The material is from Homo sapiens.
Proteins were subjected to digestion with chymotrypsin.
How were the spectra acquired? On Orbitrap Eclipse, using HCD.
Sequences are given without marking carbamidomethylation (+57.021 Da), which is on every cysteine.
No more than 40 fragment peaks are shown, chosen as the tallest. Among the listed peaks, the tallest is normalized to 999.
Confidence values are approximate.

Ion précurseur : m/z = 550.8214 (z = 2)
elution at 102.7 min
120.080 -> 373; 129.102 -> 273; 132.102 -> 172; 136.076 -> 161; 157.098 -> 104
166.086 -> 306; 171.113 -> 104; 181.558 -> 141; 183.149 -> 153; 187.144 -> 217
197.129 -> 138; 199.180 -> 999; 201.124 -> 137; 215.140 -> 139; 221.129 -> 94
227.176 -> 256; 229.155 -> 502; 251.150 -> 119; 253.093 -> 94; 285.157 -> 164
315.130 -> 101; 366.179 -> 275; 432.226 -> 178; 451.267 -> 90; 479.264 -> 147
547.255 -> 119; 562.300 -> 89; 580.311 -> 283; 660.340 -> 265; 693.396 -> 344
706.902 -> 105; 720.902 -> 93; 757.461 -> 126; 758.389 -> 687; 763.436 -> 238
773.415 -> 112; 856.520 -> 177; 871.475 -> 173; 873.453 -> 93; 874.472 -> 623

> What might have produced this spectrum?
LITILDHLY
Confidence: confident, 99%
Close rivals: none close

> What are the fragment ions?
136.076 [immonium Y]; 199.180 [a2+]; 227.176 [b2+]; 366.179 [int. LDH]; 432.226 [y3+]; 479.264 [int. ILDH]; 547.255 [y4+]; 660.340 [y5+]; 773.415 [y6+]; 874.472 [y7+]

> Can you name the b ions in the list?
b2.

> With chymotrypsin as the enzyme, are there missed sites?
No cut occurred after L1, L5 and L8, so the count is 3.

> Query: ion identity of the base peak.
mz=199.180; ion=a2+; description=the first 2 residues (LI), charge 1+, minus CO